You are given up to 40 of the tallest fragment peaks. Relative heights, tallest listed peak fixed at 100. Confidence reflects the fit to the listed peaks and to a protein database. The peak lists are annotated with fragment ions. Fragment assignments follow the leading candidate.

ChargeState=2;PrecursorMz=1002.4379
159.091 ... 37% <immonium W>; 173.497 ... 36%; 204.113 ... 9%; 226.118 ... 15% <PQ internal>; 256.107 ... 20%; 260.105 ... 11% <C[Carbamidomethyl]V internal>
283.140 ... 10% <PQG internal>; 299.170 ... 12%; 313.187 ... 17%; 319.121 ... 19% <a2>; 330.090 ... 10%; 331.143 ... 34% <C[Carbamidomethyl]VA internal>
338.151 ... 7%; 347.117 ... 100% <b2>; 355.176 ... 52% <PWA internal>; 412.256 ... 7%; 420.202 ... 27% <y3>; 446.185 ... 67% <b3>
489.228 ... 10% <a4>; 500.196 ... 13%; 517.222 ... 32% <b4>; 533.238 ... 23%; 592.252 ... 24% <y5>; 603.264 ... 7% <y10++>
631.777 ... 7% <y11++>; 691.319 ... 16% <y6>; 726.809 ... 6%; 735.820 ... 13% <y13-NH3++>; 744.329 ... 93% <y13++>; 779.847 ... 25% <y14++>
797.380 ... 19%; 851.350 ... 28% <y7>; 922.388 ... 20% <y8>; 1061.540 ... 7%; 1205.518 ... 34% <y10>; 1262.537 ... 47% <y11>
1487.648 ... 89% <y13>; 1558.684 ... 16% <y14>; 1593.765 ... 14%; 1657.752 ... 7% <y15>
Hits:
1) WC[Carbamidomethyl]VAPQGPWAC[Carbamidomethyl]VGDMNR (prob. 99%)
Mods: carbamidomethylation on C2 and carbamidomethylation on C11 | Molecular formula: C86H126N26O24S3 | Error: +0.6 ppm | Explained intensity: 81% | Backbone bonds with an ion: 10 of 16
Probable co-eluting peptide: AIGAVPLIQGEYM[Oxidation]IPC[Carbamidomethyl]EK, 2+, precursor 1003.01. Ions: 313.187 -> b4, 412.256 -> b5, 533.238 -> y4, 1593.765 -> y13

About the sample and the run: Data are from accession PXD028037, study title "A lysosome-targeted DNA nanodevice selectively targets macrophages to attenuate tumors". Sample source (organism): Mus musculus. Cells lysed in 4% sodium deoxycholate, reduced with DTT, alkylated with iodoacetamide, trypsin digested overnight, SDC removed by TFA precipitation, desalted on Oasis HLB µElution plate; LC-MS/MS on Orbitrap Fusion Lumos. Protease for the digest: trypsin. Spectra were acquired by HCD fragmentation; the instrument was Orbitrap Fusion Lumos.